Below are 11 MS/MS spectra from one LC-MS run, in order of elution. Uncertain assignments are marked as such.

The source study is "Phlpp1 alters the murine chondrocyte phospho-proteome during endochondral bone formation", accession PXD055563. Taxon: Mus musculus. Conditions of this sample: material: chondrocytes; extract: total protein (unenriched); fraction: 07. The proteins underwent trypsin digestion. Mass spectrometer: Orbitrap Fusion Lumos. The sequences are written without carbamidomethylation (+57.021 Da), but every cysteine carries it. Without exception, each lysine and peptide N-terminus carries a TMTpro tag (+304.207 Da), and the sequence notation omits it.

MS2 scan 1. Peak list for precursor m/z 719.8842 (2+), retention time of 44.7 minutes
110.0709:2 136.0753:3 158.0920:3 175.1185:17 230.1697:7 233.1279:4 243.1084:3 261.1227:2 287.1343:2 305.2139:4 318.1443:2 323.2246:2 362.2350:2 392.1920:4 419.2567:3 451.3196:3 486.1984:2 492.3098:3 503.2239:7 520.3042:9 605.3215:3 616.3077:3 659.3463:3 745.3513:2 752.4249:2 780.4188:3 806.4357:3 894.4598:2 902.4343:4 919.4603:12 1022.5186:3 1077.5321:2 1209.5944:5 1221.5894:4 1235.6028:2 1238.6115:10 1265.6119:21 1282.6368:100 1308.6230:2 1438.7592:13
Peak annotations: y1 +R (175.1185) | y6 (659.3463) | y8 +PY (919.4603) | y10 +GT (1077.5321) | b1 +G (362.2350) | b2 +G (419.2567) | b3 +T (520.3042) | b5 +PY (780.4188) | b7 +GG (894.4598) | b8 +Q (1022.5186) | y1-NH3 (158.0920) | y2-NH3 (287.1343) | y8-NH3 (902.4343) | a3 (492.3098) | a5 (752.4249) | parent (1438.7592) | internal-GGQ (243.1084) | internal-PYG (318.1443) | internal-PYGGQ (503.2239) | internal-PYGGQI (616.3077) | immonium Y (136.0753) | intact tag (305.2139)
Suggested sequence: GGTPYGGQIER
Certainty: 0.99
Theoretical neutral mass: 1437.7537 Da
Cleavages seen: 7 of 10
Organism: Mus musculus

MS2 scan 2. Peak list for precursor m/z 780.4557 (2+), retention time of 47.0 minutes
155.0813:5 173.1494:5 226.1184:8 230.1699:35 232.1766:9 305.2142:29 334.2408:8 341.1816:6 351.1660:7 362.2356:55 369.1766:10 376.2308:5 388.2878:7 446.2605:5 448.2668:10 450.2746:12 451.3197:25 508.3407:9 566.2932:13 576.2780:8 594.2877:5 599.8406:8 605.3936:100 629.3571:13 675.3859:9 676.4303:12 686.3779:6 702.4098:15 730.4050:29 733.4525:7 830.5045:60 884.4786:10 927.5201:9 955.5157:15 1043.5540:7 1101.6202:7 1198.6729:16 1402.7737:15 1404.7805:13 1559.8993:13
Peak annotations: y1 +K (451.3197) | y2 +G (508.3407) | y3 +P (605.3936) | y4 +A (676.4303) | y5 +G (733.4525) | y6 +P (830.5045) | y9 +P[Oxidation]GT (1101.6202) | y10 +P (1198.6729) | y10^2+ (599.8406) | b1 +G (362.2356) | b4 +PP[Oxidation]G (629.3571) | b5 +T (730.4050) | b7 +PG (884.4786) | b8 +A (955.5157) | a1 (334.2408) | a5 (702.4098) | a8 (927.5201) | parent (1559.8993) | internal-PG (155.0813) | internal-PGA (226.1184) | internal-PP[Oxidation]GT (369.1766) | intact tag (305.2142)
Suggested sequence: GPP[Oxidation]GTPGAPGK
Certainty: 0.75
Competing matches: none of these [0.25]

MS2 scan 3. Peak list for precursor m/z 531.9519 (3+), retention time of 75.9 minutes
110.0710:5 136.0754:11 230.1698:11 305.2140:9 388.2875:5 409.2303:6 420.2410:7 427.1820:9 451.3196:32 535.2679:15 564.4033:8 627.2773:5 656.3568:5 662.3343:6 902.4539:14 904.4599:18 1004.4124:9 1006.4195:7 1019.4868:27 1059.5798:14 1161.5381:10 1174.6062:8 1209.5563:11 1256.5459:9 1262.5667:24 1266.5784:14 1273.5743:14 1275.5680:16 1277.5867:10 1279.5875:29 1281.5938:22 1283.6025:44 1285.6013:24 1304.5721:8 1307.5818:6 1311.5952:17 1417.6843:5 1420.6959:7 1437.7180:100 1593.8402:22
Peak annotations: y1 +K (451.3196) | y6 (1059.5798) | y7 +D (1174.6062) | b1 +D (420.2410) | b2 +D (535.2679) | parent (1593.8402) | intact tag (305.2140)
Suggested sequence: DDIENMVK plus a sodium ion in place of a proton (+21.982 Da), site not determined
Certainty: 0.35
Competing matches: none of these [0.65]

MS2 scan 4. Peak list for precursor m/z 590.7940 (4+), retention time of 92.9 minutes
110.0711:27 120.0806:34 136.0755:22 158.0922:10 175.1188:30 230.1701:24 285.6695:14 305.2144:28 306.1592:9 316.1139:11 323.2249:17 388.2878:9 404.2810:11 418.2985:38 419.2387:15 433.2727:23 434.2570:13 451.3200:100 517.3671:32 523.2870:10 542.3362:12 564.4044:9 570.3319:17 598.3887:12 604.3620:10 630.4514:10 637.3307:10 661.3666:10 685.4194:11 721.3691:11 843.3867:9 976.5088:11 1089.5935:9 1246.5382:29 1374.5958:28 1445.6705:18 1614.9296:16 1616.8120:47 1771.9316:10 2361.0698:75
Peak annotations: y1 +K (451.3200) | y2 +F (598.3887) | y3 +S (685.4194) | b1 +E (434.2570) | b4 +TAD (721.3691) | b9 (1246.5382) | b10 +Q (1374.5958) | immonium F (120.0806) | intact tag (305.2144)
Suggested sequence: ETADTDTADQVMASFK, carrying a sodium ion in place of a proton (+21.982 Da) at an undetermined site
Certainty: 0.40
Competing matches: none of these [0.60]

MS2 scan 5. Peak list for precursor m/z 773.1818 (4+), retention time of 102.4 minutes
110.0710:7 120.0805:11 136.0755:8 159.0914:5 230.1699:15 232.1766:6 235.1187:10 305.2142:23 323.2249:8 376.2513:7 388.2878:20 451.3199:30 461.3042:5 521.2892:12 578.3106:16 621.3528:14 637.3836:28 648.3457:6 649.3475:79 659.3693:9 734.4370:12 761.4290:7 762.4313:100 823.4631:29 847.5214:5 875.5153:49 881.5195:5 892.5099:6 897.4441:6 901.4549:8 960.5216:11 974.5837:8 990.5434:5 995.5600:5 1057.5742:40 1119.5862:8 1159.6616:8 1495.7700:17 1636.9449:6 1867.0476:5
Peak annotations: y1 +K (451.3199) | y3 +GE (637.3836) | y4 +W (823.4631) | y5 +H (960.5216) | y6 +P (1057.5742) | y8 +FK (1636.9449) | y9^2+ +F (892.5099) | b2 +TD (521.2892) | b3 +G (578.3106) | b4 +A (649.3475) | b5 +L (762.4313) | b6 +L (875.5153) | b7 +V (974.5837) | b9 +NA (1159.6616) | y10-CH4SO (1867.0476) | a4 (621.3528) | a5 (734.4370) | a6 (847.5214) | internal-PH (235.1187) | immonium H (110.0710) | immonium F (120.0805) | immonium W (159.0914) | intact tag (305.2142)
Suggested sequence: TDGALLVNAM[Oxidation]FFKPHWGEK
Certainty: 0.75
Competing matches: none of these [0.25]

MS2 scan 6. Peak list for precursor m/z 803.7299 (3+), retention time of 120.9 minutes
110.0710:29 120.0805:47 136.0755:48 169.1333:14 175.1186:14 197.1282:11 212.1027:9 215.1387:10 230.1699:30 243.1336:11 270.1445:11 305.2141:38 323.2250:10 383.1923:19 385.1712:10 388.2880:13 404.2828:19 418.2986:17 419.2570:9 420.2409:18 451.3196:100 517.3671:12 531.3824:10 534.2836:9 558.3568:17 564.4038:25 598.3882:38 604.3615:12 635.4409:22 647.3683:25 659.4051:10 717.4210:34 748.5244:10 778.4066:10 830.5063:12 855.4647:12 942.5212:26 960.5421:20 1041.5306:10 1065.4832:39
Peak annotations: y1 +K (451.3196) | y2 +F (598.3882) | b1 +N[Deamidated] (420.2409) | b2 +N (534.2836) | b3 +L (647.3683) | b4 +M (778.4066) | b7 +GDD (1065.4832) | immonium F (120.0805) | immonium Y (136.0755) | intact tag (305.2141)
Suggested sequence: N[Deamidated]NLMGDDIFCYYFK
Certainty: 0.65
Competing matches: NN[Deamidated]LMGDDIFCYYFK [0.35]
Organism: Mus musculus

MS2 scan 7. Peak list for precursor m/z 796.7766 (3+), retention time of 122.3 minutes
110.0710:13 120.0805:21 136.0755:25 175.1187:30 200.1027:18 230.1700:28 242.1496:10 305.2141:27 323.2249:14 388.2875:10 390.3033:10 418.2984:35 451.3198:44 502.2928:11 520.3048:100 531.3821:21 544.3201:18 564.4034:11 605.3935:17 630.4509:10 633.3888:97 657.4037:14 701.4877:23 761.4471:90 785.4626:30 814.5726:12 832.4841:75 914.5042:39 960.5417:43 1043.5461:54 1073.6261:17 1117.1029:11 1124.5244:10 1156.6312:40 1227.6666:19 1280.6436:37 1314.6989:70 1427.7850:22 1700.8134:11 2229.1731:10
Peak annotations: y1 +K (451.3198) | y8 (1280.6436) | b1 +L (418.2984) | b2 +I (531.3821) | b3 +V (630.4509) | b4 +A (701.4877) | b5 +L (814.5726) | a1 (390.3033) | immonium Y (136.0755) | intact tag (305.2141)
Suggested sequence: LIVALMYPPYSYEAK plus a sodium ion in place of a proton (+21.982 Da), site not determined
Certainty: 0.90
Organism: Mus musculus

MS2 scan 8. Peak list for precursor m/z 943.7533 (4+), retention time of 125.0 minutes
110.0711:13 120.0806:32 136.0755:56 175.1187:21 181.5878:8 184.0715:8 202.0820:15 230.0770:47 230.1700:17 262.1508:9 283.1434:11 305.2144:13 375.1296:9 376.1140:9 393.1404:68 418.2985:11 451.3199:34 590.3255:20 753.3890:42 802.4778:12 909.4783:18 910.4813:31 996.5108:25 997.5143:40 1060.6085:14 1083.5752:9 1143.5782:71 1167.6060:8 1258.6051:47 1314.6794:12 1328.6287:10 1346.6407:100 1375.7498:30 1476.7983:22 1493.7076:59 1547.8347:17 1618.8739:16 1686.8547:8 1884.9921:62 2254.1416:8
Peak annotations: y1 +K (451.3199) | y4 +GFF (802.4778) | b8 (1060.6085) | b11 +LSD (1375.7498) | b12 +T (1476.7983) | b13 +A (1547.8347) | b14 +A (1618.8739) | immonium F (120.0806) | intact tag (305.2144)
Suggested sequence: RTGPAATTLSDTAAAESLVDSSEVTVIGFFK with a sodium ion in place of a proton (+21.982 Da) (unlocalised)
Certainty: 0.40
Competing matches: none of these [0.60]

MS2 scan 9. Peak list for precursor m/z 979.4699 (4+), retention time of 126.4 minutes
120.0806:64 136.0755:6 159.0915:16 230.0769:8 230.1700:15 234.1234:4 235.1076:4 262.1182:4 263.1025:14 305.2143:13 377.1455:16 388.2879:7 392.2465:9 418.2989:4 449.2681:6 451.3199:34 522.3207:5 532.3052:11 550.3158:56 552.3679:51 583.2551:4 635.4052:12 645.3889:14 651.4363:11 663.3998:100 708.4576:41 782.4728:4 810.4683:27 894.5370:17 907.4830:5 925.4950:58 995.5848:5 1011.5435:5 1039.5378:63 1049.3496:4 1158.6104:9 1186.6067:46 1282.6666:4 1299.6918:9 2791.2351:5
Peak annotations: y1 +K (451.3199) | y2 +T (552.3679) | y3 +V (651.4363) | y4 +G (708.4576) | y5 +W (894.5370) | y6 +T (995.5848) | b1 +S (392.2465) | b2 +G (449.2681) | b3 +T (550.3158) | b4 +I (663.3998) | b5 +F (810.4683) | b6 +D (925.4950) | b7 +N (1039.5378) | b8 +F (1186.6067) | b9 +L (1299.6918) | b22 (2791.2351) | b3-H2O (532.3052) | b4-H2O (645.3889) | b6-H2O (907.4830) | b9-NH3 (1282.6666) | a3 (522.3207) | a4 (635.4052) | a5 (782.4728) | a7 (1011.5435) | a8 (1158.6104) | internal-DN (230.0769) | internal-NF-CO (234.1234) | internal-AY (235.1076) | internal-NF (262.1182) | internal-FD (263.1025) | internal-FDN (377.1455) | immonium F (120.0806) | immonium Y (136.0755) | immonium W (159.0915) | intact tag (305.2143)
Suggested sequence: SGTIFDNFLITNDEAYAEEFGNETWGVTK plus a calcium ion in place of two protons (+37.947 Da), site not determined
Certainty: 0.90
Organism: Mus musculus

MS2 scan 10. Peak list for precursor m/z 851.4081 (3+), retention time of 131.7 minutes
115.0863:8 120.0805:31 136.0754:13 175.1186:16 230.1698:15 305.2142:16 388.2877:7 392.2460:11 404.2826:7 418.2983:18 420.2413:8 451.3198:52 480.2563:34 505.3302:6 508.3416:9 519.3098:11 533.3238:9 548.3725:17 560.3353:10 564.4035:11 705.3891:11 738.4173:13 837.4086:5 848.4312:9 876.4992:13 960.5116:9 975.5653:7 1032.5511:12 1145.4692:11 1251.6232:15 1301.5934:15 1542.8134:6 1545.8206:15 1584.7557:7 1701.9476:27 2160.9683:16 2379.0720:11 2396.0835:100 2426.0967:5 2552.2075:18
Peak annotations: y1 +R (175.1186) | y4 +AFS (480.2563) | y7 +LED (837.4086) | y11 (1251.6232) | y14 +FAD (1584.7557) | y20 (2160.9683) | b1 +S (392.2460) | b3 +PA (560.3353) | b10 (1301.5934) | parent (2552.2075) | immonium F (120.0805) | intact tag (305.2142)
Suggested sequence: SPAPSSDFADAITELEDAFSR with a sodium ion in place of a proton (+21.982 Da) (unlocalised)
Certainty: 0.40
Competing matches: none of these [0.60]

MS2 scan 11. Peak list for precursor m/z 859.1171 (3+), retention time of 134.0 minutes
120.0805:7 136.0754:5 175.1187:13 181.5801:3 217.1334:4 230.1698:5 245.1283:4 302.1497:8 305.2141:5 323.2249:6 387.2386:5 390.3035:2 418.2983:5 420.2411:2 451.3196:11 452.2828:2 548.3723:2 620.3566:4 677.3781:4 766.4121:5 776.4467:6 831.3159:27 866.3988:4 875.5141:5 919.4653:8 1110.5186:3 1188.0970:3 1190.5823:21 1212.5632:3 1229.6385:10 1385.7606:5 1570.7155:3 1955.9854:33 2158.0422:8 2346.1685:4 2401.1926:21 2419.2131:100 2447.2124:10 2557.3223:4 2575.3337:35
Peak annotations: y1 +R (175.1187) | y8 (919.4653) | y11 +AAE (1190.5823) | y18 (1955.9854) | y20 +SD (2158.0422) | b1 +I (418.2983) | b3 +SD (620.3566) | b4 +G (677.3781) | b5 +V (776.4467) | b6 +V (875.5141) | b10 (1385.7606) | y14-NH3 (1570.7155) | a1 (390.3035) | parent (2575.3337) | immonium F (120.0805) | intact tag (305.2141)
Suggested sequence: ISDGVVLFIDAAEGVMLNTER with a sodium ion in place of a proton (+21.982 Da); the site is not settled
Certainty: 0.40
Competing matches: none of these [0.60]